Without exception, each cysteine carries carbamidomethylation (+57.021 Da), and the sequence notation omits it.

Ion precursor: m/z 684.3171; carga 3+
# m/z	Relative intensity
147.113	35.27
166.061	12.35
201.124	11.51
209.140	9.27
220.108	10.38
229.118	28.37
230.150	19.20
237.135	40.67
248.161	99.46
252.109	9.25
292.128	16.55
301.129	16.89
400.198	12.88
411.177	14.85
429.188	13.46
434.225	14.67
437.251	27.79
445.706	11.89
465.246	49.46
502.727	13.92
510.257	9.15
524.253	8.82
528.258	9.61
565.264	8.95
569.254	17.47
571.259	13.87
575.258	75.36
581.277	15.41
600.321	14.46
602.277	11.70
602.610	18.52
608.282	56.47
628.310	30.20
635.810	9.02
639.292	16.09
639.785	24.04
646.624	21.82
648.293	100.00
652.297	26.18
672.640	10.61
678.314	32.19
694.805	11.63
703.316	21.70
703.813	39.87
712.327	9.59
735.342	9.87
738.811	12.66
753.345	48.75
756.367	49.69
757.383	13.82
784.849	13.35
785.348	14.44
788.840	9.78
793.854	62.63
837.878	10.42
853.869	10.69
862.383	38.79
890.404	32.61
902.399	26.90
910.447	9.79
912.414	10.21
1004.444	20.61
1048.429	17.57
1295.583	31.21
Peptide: LDVHYQPGHNHTSMGETK (prob. 99%)
Calculated mass: 2049.9327 Da
Backbone bonds with an ion: 16 of 17
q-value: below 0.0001
Measured neutral mass: 2049.929 Da
Stretches of unproven order: P7-G8
Peak assignments:
648.293,y12^2
248.161,y2
575.258,y15^3
793.854,y14^2
608.282,y16^3
756.367,b6
465.246,b4
753.345,y7
237.135,int(VH)
703.813,y13-NH3^2
862.383,y15^2
147.113,y1
890.404,y8
678.314,prec-H2O^3
1295.583,y12
628.310,b5
229.118,b2
437.251,a4
902.399,b16^2
652.297,y6
639.785,y12-NH3^2
646.624,y17^3
703.316,y13-H2O^2
1004.444,y9
230.150,y2-H2O
301.129,int(HY)
292.128,int(YQ)
639.292,y12-H2O^2
581.277,b10^2
434.225,y4
785.348,y14-NH3^2
502.727,y9^2
571.259,y10^2
429.188,int(HYQ)
784.849,y14-H2O^2
400.198,int(VHY)
445.706,y8^2
201.124,a2
853.869,y15-NH3^2
837.878,b15^2
735.342,y7-H2O
910.447,b8
528.258,int(VHYQ)
712.327,y13^2
209.140,int(VH-CO)
252.109,int(HN)
565.264,y5
524.253,b9^2

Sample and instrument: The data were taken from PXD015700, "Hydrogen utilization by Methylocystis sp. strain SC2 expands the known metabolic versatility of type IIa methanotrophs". The material is from Methylocystis hydrogenophila. Proteolytic enzyme: trypsin. Measured on Q Exactive.